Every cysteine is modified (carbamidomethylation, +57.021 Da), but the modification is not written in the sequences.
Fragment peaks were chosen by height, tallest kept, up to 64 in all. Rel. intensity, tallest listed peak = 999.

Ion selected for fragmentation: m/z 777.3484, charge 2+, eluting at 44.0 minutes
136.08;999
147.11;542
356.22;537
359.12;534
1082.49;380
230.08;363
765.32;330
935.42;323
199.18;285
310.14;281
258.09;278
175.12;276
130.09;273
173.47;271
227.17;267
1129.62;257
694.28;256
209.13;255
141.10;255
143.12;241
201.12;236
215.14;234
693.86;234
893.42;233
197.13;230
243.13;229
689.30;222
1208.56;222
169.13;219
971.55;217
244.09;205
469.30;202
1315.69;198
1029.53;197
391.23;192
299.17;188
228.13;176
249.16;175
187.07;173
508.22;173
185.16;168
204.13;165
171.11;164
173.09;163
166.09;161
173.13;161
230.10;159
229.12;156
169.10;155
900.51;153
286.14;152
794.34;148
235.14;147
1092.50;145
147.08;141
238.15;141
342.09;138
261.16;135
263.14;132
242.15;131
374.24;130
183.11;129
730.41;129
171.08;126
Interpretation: DNEIFGIAGESGCGK
P(correct): 99%
Monoisotopic mass: 1552.6828 Da
Precursor error: -0.3 ppm
Intensity explained: 26%
Bond coverage: 9 of 14
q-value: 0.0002
Observed mass: 1552.682 Da
Annotated peaks: 130.09 is y1-NH3, 147.11 is y1, 204.13 is y2, 230.08 is b2, 242.15 is internal GIA, 299.17 is internal GIAG, 342.09 is b3-NH3, 359.12 is b3, 508.22 is y5, 694.28 is y7, 765.32 is y8, 935.42 is y10, 1082.49 is y11

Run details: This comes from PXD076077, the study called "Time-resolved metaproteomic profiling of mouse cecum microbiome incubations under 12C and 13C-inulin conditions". Proteolytic enzyme: trypsin. Spectra were recorded on Orbitrap Fusion using HCD fragmentation.